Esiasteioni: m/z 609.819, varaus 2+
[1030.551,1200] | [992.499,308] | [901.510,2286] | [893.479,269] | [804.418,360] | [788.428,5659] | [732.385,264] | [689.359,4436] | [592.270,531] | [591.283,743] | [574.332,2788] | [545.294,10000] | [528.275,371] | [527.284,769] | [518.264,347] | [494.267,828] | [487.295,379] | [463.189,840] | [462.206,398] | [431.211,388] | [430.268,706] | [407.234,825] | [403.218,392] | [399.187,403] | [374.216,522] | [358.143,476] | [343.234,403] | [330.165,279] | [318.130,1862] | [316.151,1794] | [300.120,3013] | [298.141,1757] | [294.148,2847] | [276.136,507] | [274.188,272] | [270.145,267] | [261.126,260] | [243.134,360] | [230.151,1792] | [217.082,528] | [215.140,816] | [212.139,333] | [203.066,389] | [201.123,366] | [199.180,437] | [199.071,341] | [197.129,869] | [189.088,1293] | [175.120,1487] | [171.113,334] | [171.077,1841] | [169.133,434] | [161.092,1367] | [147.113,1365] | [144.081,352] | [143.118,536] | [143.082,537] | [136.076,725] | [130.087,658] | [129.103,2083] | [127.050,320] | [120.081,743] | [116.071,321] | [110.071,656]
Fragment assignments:
175.120 y1 +R
374.216 y3 +QA
487.295 y4 +I
574.332 y5 +S
689.359 y6 +D
788.428 y7 +V
901.510 y8 +I
1030.551 y9 +E
189.088 b2 +TS
318.130 b3 +E
431.211 b4 +I
171.077 b2-H2O
300.120 b3-H2O
161.092 a2
403.218 a4
199.071 internal-SE-H2O
201.123 internal-SI
203.066 internal-DS
215.140 internal-EI-CO
217.082 internal-SE
243.134 internal-EI
298.141 internal-DSI-H2O
316.151 internal-DSI
330.165 internal-SEI
Shortlist: {"TSEIVDSIQAR": "99%"}
Modifications: none; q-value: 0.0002

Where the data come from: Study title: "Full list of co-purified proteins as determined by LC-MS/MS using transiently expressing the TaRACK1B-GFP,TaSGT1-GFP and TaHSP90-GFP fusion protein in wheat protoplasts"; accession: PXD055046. The sample was obtained from Triticum aestivum. The sample: material: protoplasts; genotype: transient expression of TaSGT1-GFP; treatment: bait TaSGT1-GFP; time: 16 h after transfection; extract: immunoprecipitation eluate. Peptides were produced with trypsin as the protease. Which fragmentation method? HCD.